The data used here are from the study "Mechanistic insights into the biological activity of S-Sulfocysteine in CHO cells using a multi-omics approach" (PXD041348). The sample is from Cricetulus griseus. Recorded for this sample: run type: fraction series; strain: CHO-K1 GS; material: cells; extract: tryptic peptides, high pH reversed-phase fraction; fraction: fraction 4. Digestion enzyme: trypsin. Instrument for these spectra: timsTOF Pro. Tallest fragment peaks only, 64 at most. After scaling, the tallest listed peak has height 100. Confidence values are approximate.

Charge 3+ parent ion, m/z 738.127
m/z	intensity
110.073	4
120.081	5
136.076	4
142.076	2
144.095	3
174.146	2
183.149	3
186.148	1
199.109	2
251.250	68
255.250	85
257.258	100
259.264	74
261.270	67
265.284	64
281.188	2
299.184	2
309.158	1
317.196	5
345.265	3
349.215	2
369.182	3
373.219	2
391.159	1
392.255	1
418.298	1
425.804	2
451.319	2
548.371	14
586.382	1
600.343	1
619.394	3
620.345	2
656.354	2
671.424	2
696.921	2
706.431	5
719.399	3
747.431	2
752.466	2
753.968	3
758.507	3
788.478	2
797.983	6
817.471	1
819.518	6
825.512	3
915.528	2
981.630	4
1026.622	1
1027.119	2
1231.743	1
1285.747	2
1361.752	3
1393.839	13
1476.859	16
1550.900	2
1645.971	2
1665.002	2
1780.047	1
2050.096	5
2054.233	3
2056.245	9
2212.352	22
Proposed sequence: (+304.21)-LK(+304.21)MPSLDISAPK(+304.21)
Assignment confidence: 0.70
Neutral mass: 2211.359 Da
Annotated peaks: b_1 (418.298); b_2++ (425.804); y_1 (451.319); y_2 (548.371); y_4 (706.431); b_8++ (753.968); b_9-H2O++ (788.478); y_5 (819.518); b_3 (981.630); y_9 (1231.743); b_7 (1393.839); b_10 (1665.002); p (2212.352)